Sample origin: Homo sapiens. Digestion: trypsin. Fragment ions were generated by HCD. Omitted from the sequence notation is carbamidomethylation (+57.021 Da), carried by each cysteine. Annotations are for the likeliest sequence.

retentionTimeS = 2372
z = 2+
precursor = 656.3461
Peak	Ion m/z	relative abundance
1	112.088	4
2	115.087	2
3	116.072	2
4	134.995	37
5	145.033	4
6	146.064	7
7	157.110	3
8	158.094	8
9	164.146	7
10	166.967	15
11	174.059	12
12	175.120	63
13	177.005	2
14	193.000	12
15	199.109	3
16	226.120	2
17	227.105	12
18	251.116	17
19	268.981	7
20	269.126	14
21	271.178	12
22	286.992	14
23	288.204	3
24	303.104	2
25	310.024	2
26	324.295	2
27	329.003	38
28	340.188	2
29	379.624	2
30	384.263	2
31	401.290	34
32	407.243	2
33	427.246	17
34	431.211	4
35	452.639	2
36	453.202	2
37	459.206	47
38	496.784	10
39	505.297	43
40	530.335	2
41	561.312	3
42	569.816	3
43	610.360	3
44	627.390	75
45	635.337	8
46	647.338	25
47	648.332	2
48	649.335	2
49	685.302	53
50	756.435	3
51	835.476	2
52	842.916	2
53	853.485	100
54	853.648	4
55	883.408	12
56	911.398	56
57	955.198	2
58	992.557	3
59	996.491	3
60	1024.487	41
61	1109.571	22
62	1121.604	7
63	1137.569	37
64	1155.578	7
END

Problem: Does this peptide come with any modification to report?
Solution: Yes - acetylation on the N-terminus.

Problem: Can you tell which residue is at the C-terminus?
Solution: Arginine, R.

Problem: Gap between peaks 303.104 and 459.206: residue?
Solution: The gap is 156.102, which matches arginine (R), residue mass 156.101.

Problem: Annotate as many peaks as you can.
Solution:
175.120,y1 +R
288.204,y2 +I
401.290,y3 +L
530.335,y4 +E
627.390,y5 +P
756.435,y6 +E
853.485,y7 +P
427.246,y7++
505.297,y8++ +R
569.816,y9++ +E
174.059,b1 +[+42.0106]-M
303.104,b2 +E
459.206,b3 +R
685.302,b5 +PE
911.398,b7 +PE
1024.487,b8 +L
1137.569,b9 +I
157.110,y1-H2O
158.094,y1-NH3
271.178,y2-NH3
384.263,y3-NH3
610.360,y5-NH3
835.476,y7-H2O
992.557,y8-NH3
496.784,y8-NH3++
1121.604,y9-NH3
146.064,a1
431.211,a3
883.408,a7
996.491,a8
1109.571,a9
647.338,parent-H2O++
199.109,int. PE-CO
227.105,int. PE
340.188,int. PEL
453.202,int. PEPE
112.088,R-NH3 immonium

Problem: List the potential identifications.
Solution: {"[+42.0106]-MERPEPELIR": "99%"}

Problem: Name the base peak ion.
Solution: Ion: y7. m/z: 853.485. Corresponds to the last 7 residues (PEPELIR), charge 1+.

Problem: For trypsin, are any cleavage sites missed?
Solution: There are none.

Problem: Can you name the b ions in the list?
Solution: b1, b2, b3, b5, b7, b8 and b9.